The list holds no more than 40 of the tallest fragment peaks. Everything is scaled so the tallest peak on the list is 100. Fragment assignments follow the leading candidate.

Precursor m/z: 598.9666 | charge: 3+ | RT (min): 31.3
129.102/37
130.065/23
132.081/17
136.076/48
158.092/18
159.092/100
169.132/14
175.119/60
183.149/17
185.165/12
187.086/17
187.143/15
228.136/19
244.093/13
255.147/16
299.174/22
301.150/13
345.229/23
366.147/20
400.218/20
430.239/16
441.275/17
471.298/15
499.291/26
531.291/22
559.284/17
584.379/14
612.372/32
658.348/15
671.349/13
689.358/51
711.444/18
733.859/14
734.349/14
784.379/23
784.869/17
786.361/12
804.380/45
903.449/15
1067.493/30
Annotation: 175.119 [y1+]; 345.229 [y3+]; 531.291 [y5+]; 689.358 [y7+]; 804.380 [y8+]; 903.449 [y9+]; 784.379 [y14++]; 228.136 [b2+]; 299.174 [b3+]; 158.092 [y1-NH3+]; 671.349 [y7-H2O+]; 786.361 [y8-H2O+]; 244.093 [GEG internal]; 366.147 [AMY internal]; 136.076 [imm(Y)]; 159.092 [imm(W)]
Best candidate: VQAMYIWVDGTGEGLR
Certainty: very strong, 99%
Could also be: none close
Modified residues: none
Formula: C80H123N21O24S
Error: +0.5 ppm
Backbone bonds with an ion: 8 of 15
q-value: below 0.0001
Organism: Mus musculus
Measured neutral mass: 1793.878 Da
Residues whose order the peaks leave open: V1-Q2, M4-W7, G10-T11, G12-E13, G14-L15

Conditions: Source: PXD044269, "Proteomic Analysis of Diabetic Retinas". Organism(s): Mus musculus. Retina lysates in T-PER, SDS-PAGE with lanes cut into 3 fractions, in-gel trypsin digestion; nano-LC on a C18 column coupled to a Q Exactive HF-X, top-18 data-dependent MS2. Sample conditions: strain: C57BL/6J; material: retina; extract: global proteome (no glycan enrichment). Protease used: trypsin. Fragmentation | HCD.